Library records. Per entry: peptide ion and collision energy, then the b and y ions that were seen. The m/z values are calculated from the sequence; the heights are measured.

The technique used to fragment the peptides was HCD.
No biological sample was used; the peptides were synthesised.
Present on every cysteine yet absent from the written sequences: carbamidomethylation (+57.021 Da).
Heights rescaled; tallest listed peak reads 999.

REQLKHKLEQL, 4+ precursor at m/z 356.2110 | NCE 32
132.102 568 y1
207.608 112 b3²⁺
264.821 83 b6³⁺
286.151 605 b2
307.519 167 b7³⁺
345.214 138 b8³⁺
388.228 999 b9³⁺
396.727 755 b6²⁺
414.210 915 b3
430.914 145 b10³⁺
460.775 405 b7²⁺
502.287 288 y4
527.294 662 b4
581.838 131 b9²⁺
655.389 840 b5
792.448 202 b6

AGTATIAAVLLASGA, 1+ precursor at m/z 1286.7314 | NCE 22
586.320 49 b7
630.382 31 y7
657.357 204 b8
701.419 47 y8
756.425 628 b9
772.456 63 y9
869.509 942 b10
982.593 929 b11
1053.630 999 b12
1140.662 426 b13
1197.684 107 b14

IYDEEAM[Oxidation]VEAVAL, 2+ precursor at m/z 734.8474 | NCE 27
132.102 470 y1
203.139 999 y2
277.155 170 b2
392.182 75 b3
721.304 165 b6
868.339 400 b7
967.408 328 b8
1096.450 335 b9
1167.487 873 b10

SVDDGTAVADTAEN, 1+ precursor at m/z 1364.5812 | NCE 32
133.061 101 y1
187.108 273 b2
262.103 396 y2
302.135 582 b3
333.140 189 y3
417.162 641 b4
434.188 127 y4
474.183 127 b5
575.231 364 b6
620.252 352 y6
646.268 999 b7
745.336 452 b8
816.373 128 b9

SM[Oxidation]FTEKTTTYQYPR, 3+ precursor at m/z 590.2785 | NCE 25
175.119 8 y1
235.075 250 b2
272.172 66 y2
282.150 15 y4²⁺
363.682 76 y5²⁺
382.143 58 b3
414.206 24 y6²⁺
435.235 175 y3
471.715 8 b8²⁺
522.239 11 b9²⁺
563.294 261 y4
579.301 62 y9²⁺
603.771 8 b10²⁺
612.233 9 b5
643.822 72 y10²⁺
667.800 9 b11²⁺
694.346 247 y11²⁺
726.357 174 y5
767.880 999 y12²⁺
827.405 115 y6
841.376 38 b7
928.452 71 y7
942.424 33 b8
1029.500 46 y8
1043.471 52 b9

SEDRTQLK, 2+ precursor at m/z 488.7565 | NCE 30
147.113 999 y1
217.082 207 b2
260.197 318 y2
295.132 26 b5²⁺
323.206 101 y5²⁺
359.162 41 b6²⁺
380.719 138 y6²⁺
488.210 80 b4
589.258 98 b5
717.316 460 b6
760.431 72 y6
830.400 201 b7

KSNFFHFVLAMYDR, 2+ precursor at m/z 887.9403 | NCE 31
175.119 508 y1
216.134 31 b2
290.146 47 y2
330.177 54 b3
453.209 94 y3
454.724 23 b7²⁺
477.246 137 b4
576.287 160 y9²⁺
584.250 135 y4
596.319 212 b10²⁺
624.314 174 b5
649.821 63 y10²⁺
655.287 291 y5
661.839 29 b11²⁺
723.355 51 y11²⁺
743.371 170 b12²⁺
761.373 331 b6
768.371 424 y6
780.377 280 y12²⁺
823.893 405 y13²⁺
867.439 522 y7
908.441 210 b7
1007.510 181 b8
1014.508 880 y8
1120.594 110 b9
1151.567 999 y9
1191.631 52 b10
1298.635 561 y10
1322.671 42 b11
1445.703 162 y11
1559.746 78 y12
1600.762 94 b13
1646.778 69 y13

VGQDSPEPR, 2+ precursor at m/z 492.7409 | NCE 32
157.097 183 b2
175.119 61 y1
249.637 151 y4²⁺
272.172 941 y2
285.156 112 b3
293.153 37 y5²⁺
400.183 57 b4
401.214 71 y3
414.696 31 y7²⁺
443.207 9 y8²⁺
487.215 28 b5
498.267 816 y4
585.299 999 y5
700.326 974 y6
713.310 8 b7
810.363 27 b8
828.385 193 y7
885.406 978 y8

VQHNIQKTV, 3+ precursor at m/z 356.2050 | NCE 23
110.071 83 imm. H
118.086 143 y1
219.134 302 y2
294.689 100 y5²⁺
347.229 223 y3
365.193 208 b3
420.240 292 y7²⁺
475.264 999 b8²⁺
479.236 195 b4
484.270 654 y8²⁺
588.372 107 y5
702.414 268 y6

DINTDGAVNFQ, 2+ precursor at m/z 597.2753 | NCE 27
147.076 999 y1
229.118 125 b2
294.145 349 y2
343.161 86 b3
408.188 87 y3
444.209 79 b4
507.256 61 y4
687.294 105 b7
786.363 51 b8
851.389 47 y8
900.406 36 b9

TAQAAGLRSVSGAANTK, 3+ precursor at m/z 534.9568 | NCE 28
147.113 24 y1
173.092 237 b2
248.160 45 y2
281.153 3 y6²⁺
301.151 95 b3
324.669 22 y7²⁺
362.203 27 y3
372.188 56 b4
428.735 15 b9²⁺
433.241 33 y4
443.225 17 b5
478.270 10 b10²⁺
495.770 43 y10²⁺
504.278 15 y5
552.312 36 y11²⁺
561.299 50 y6
580.823 307 y12²⁺
616.341 511 y13²⁺
648.331 139 y7
651.860 967 y14²⁺
715.889 999 y15²⁺
747.400 5 y8
751.408 108 y16²⁺
834.432 15 y9
856.464 5 b9

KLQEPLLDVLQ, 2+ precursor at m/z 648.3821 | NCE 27
147.076 999 y1
242.186 8 b2
260.160 578 y2
355.216 3 b6²⁺
359.229 32 y3
370.245 47 b3
411.758 18 b7²⁺
469.271 125 b8²⁺
474.256 36 y4
499.287 111 b4
518.805 172 b9²⁺
575.348 41 b10²⁺
587.340 12 y5
596.340 5 b5
700.424 2 y6
709.424 48 b6
797.477 55 y7
822.508 84 b7
926.519 10 y8
937.535 213 b8
1036.604 414 b9
1054.578 3 y9
1149.688 357 b10